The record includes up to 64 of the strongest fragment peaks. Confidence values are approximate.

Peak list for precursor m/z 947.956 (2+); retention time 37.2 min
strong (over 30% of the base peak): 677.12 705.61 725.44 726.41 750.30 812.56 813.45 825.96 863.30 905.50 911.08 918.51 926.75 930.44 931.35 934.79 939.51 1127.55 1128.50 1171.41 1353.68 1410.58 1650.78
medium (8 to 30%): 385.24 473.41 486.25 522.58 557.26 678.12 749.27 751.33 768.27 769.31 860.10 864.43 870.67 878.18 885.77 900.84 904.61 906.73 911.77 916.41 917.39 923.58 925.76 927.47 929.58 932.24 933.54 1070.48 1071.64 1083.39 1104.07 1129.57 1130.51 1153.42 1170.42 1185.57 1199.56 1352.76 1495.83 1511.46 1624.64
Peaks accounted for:
y3 +LPR: 385.24
y5 +AT: 557.26
y7 +PA: 725.44
y8 +S: 812.56
y10 +EE: 1070.48
y11 +G: 1127.55
y14 +PGA: 1352.76
y14²⁺: 677.12
y15²⁺ +G: 705.61
y16²⁺ +S: 749.27
y17²⁺ +C[+125.0477]: 863.30
b8: 768.27
b11 +GEE: 1083.39
b12 +S: 1170.42
y9-H2O: 923.58
b8-H2O: 750.30
b4 or y4: 486.25
b8-H2O iso1: 751.33
b8 iso1: 769.31
Putative IDs:
- GLC[+125.0477]SGPGAGEESPAATLPR (confident, 99%)
Formula: C79H127N23O29S
Monoisotopic mass: 1893.8891 Da
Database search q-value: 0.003
Protein's organism: Mus musculus
Neutral mass: 1893.897 Da
Order not fixed by the main ion series: G1-L2, P6-A8, P13-A14, A15-T16, L17-R19

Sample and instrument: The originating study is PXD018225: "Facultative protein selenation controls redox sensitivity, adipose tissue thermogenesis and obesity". The sample was taken from Mus musculus. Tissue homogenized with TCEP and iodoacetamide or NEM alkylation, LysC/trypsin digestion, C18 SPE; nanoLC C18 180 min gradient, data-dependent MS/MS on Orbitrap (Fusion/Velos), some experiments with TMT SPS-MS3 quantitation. Digestion of the proteins employed trypsin. MS/MS on LTQ Orbitrap Velos, fragmentation by CID. Fragment m/z values are accurate only to about 0.5.